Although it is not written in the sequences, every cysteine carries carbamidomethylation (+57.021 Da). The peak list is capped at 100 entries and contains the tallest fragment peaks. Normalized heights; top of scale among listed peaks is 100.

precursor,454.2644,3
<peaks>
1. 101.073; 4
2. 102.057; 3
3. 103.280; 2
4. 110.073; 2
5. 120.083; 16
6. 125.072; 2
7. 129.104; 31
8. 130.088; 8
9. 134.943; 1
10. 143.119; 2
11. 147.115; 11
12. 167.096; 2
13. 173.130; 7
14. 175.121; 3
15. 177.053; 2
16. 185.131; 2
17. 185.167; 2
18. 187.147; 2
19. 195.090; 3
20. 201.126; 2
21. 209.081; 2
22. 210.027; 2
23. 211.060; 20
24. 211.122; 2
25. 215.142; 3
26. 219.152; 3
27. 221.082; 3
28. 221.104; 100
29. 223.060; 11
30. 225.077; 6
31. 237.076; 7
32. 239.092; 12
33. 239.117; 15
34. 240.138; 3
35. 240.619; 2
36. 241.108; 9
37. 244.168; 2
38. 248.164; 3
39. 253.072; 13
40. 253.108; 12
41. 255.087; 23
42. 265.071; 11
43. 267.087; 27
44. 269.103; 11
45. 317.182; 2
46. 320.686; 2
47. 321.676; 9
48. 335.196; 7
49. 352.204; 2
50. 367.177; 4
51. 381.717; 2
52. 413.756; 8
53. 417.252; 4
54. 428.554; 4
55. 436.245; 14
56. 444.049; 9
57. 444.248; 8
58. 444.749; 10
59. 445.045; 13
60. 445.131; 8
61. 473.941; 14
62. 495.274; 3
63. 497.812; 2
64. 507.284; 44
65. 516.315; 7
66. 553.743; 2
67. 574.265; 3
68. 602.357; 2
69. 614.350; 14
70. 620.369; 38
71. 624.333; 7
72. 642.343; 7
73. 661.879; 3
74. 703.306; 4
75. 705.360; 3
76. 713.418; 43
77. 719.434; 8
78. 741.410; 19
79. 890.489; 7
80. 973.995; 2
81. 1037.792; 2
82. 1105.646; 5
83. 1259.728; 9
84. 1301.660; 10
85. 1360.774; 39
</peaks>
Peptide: TLKSQSSLSGKPK - 90%
Chemical formula: C58H105N17O20; Theoretical neutral mass: 1359.7722 Da; Cleavages seen: 5 of 12; Protein: Bridge-like lipid transfer protein family member 3B (BLTP3B, A0JNW5); Location: 1075-1087; Neutral mass: 1359.771 Da
Assigned peaks:
- immonium Q, 101.073
- y_1-H2O, 129.104
- y_1-NH3, 130.088
- y_1, 147.115
- a_2, 187.147
- b_2, 215.142
- y_2, 244.168
- b_10 2+, 495.274
- y_5, 516.315

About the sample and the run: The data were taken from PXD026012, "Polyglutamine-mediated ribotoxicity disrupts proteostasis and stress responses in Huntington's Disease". Species listed for the study: Homo sapiens and Mus musculus. Conditions of this sample: method: HCD, Orbitrap MS/MS peak list (MaxQuant). Digestion was done with trypsin. Multiply charged fragments may be listed at their singly charged m/z, since the data were charge-deconvoluted.